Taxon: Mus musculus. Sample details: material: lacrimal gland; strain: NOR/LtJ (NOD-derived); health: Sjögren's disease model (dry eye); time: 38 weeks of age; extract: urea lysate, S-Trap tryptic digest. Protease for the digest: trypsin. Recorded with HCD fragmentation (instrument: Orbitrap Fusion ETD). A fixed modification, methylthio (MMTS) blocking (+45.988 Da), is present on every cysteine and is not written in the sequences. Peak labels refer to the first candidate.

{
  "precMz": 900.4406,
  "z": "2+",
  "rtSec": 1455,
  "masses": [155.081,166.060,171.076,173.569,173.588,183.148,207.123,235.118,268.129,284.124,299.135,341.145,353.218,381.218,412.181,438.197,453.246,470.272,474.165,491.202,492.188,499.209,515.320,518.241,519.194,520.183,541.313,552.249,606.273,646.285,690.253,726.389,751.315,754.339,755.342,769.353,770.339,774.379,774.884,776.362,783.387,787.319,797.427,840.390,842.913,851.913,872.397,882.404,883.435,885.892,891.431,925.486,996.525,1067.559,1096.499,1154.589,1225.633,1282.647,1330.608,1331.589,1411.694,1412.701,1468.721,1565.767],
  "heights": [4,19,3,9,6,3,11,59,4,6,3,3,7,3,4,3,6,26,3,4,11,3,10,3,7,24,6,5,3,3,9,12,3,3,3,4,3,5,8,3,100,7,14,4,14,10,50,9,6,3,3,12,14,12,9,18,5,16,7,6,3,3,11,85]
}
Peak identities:
* 470.27 = y4+
* 541.31 = y5+
* 726.39 = y8+
* 797.43 = y9+
* 925.49 = y10+
* 996.53 = y11+
* 1067.56 = y12+
* 1154.59 = y13+
* 1225.63 = y14+
* 1282.65 = y15+
* 1411.69 = y16+
* 1468.72 = y17+
* 1565.77 = y18+
* 783.39 = y18++
* 851.91 = y19++
* 235.12 = b2+
* 518.24 = b5+
* 646.29 = b7+
* 438.20 = b10++
* 1330.61 = b16+
* 453.25 = y4-NH3+
* 774.38 = y18-H2O++
* 774.88 = y18-NH3++
* 842.91 = y19-H2O++
* 754.34 = b18-NH3++
* 207.12 = a2+
* 891.43 = p-H2O++
* 155.08 = int. PG
* 284.12 = int. PGE
* 341.15 = int. PGEG
* 412.18 = int. PGEGA
* 1412.70 = y16+ 13C
Match: PHPGEGASAAQAGGAAPPTR
Chance of being right: 99%
Next best: none close
Modifications: none; Theoretical neutral mass: 1798.8711 Da; Precursor error: -2.4 ppm; Matched intensity: 67%; Bonds covered: 14 of 19; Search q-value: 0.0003; Protein match: Coatomer subunit zeta-2 (Copz2, Q9JHH9); Location: 10-29; Species: Mus musculus; Precursor neutral mass: 1798.867 Da; Stretches of unproven order: G13-A15, P17-R20